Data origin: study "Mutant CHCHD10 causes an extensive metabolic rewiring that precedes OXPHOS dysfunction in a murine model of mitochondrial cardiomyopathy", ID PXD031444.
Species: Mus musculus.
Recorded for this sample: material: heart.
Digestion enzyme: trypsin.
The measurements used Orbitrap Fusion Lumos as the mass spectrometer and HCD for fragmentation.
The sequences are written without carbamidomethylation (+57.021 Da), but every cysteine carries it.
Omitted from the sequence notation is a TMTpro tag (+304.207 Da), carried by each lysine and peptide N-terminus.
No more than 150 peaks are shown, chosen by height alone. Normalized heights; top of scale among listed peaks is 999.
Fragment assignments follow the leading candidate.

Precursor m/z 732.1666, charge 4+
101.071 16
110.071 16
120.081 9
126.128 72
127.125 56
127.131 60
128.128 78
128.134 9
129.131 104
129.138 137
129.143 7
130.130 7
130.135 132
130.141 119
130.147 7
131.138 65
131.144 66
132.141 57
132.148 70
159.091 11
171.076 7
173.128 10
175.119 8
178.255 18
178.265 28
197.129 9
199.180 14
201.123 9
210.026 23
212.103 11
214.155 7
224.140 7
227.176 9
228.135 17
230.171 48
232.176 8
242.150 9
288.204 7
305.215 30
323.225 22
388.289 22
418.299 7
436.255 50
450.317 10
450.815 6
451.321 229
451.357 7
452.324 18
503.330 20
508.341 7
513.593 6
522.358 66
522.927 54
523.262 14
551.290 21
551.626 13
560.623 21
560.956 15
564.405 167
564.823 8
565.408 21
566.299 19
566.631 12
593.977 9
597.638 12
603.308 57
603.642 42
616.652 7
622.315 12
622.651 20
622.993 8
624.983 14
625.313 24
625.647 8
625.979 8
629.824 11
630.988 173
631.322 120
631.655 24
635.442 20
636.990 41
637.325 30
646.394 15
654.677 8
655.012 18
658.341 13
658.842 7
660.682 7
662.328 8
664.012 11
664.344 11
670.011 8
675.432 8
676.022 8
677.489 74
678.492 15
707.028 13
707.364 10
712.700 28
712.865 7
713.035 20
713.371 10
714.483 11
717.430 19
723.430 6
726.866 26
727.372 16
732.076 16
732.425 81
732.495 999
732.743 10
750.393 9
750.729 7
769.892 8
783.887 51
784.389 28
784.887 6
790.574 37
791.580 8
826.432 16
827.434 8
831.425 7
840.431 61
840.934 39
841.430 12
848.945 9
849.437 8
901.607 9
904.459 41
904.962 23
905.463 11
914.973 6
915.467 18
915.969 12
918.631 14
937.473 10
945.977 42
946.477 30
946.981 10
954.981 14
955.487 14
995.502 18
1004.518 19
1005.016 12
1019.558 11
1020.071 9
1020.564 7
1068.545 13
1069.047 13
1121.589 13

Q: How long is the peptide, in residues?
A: The peptide has 21 residues.

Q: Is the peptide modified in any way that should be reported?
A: The answer is no.

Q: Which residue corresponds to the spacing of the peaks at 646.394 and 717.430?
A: Difference 71.036, in line with alanine (A) (residue mass 71.037).

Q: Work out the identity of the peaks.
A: 451.321 -> y1 +K; 564.405 -> y2 +I; 677.489 -> y3 +L; 790.574 -> y4 +L; 918.631 -> y5 +Q; 436.255 -> b1 +M; 646.394 -> b3 +PL; 717.430 -> b4 +A; 1121.589 -> b8; 629.824 -> b9 2+ +H; 658.341 -> b10 2+ +G; 726.866 -> b11 2+ +H; 783.887 -> b12 2+ +N; 522.927 -> b12 3+; 840.431 -> b13 2+ +L; 560.623 -> b13 3+; 904.459 -> b14 2+ +Q; 603.308 -> b14 3+; 954.981 -> b15 2+ +T; 636.990 -> b15 3+; 1004.518 -> b16 2+ +V; 670.011 -> b16 3+; 1068.545 -> b17 2+ +Q; 712.700 -> b17 3+; 750.393 -> b18 3+ +L; 901.607 -> y5-NH3; 831.425 -> b13-H2O 2+; 945.977 -> b15-H2O 2+; 173.128 -> int(TV-CO); 199.180 -> int(LL-CO); 201.123 -> int(TV); 214.155 -> int(LQ-CO); 227.176 -> int(LL); 228.135 -> int(NL); 242.150 -> int(LQ); 101.071 -> immonium Q; 110.071 -> immonium H; 305.215 -> cleaved tag; 126.128 -> tag reporter; 127.125 -> tag reporter; 127.131 -> tag reporter; 128.128 -> tag reporter; 128.134 -> tag reporter; 129.131 -> tag reporter; 129.138 -> tag reporter; 129.143 -> tag reporter; 130.130 -> tag reporter; 130.135 -> tag reporter; 130.141 -> tag reporter; 130.147 -> tag reporter; 131.138 -> tag reporter; 131.144 -> tag reporter; 132.141 -> tag reporter; 132.148 -> tag reporter; 452.324 -> y1 isotope; 523.262 -> b12 3+ isotope; 560.956 -> b13 3+ isotope; 565.408 -> y2 isotope; 603.642 -> b14 3+ isotope; 637.325 -> b15 3+ isotope; 658.842 -> b10 2+ isotope; 678.492 -> y3 isotope; 713.035 -> b17 3+ isotope; 713.371 -> b17 3+ 2nd isotope; 727.372 -> b11 2+ isotope; 750.729 -> b18 3+ isotope; 784.389 -> b12 2+ isotope; 784.887 -> b12 2+ 2nd isotope; 791.580 -> y4 isotope; 840.934 -> b13 2+ isotope; 841.430 -> b13 2+ 2nd isotope; 904.962 -> b14 2+ isotope; 905.463 -> b14 2+ 2nd isotope; 946.477 -> b15-H2O 2+ isotope; 946.981 -> b15-H2O 2+ 2nd isotope; 955.487 -> b15 2+ isotope; 1005.016 -> b16 2+ isotope; 1069.047 -> b17 2+ isotope

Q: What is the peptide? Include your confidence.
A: MPLATSTDHGHNLQTVQLLIK [almost certain]

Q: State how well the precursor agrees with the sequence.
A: Theory gives m/z 732.1673; the error is then -1.0 ppm.

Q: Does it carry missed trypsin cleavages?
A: None.

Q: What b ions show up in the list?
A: b1, b3, b4, b8, b9, b10, b11, b12, b13, b14, b15, b16, b17 and b18.

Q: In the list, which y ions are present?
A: y1, y2, y3, y4 and y5.